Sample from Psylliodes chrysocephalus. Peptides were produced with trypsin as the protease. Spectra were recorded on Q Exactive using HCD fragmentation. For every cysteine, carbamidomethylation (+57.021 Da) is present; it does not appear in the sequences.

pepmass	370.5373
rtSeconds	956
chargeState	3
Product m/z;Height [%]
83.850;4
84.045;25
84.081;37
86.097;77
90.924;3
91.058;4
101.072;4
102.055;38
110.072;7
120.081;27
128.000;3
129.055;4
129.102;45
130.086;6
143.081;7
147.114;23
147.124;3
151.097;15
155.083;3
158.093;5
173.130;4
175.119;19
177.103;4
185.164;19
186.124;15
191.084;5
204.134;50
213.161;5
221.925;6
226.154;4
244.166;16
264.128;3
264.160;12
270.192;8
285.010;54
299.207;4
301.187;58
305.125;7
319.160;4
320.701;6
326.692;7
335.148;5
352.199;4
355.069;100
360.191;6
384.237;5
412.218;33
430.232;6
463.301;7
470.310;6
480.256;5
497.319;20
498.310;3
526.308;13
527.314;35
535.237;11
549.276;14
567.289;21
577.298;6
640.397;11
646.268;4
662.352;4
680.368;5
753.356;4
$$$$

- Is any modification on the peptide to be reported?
  No, none to report.

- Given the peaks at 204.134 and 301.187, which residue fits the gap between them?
  That is a gap of 97.053, so it matches proline (P) (residue mass 97.053).

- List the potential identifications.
  TIHGASIEPGK
Probability: 99%
Other contenders: none in contention

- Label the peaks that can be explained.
  147.114  y1 +K
204.134  y2 +G
301.187  y3 +P
151.097  y3++
430.232  y4 +E
352.199  b3 +TIH
480.256  b5 +GA
567.289  b6 +S
680.368  b7 +I
129.102  y1-H2O
130.086  y1-NH3
186.124  y2-H2O
412.218  y4-H2O
549.276  b6-H2O
84.045  Imm-E-H2O
84.081  Imm-K-NH3
86.097  Imm-L/I
102.055  Imm-E
110.072  Imm-H

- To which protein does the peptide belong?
  Obscurin (PSYICH_LOCUS8494, A0A9P0GFX6), residues 952 to 962.

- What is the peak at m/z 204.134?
  The peak at m/z 204.134 belongs to y2, i.e. the last 2 residues (GK), charge 1+.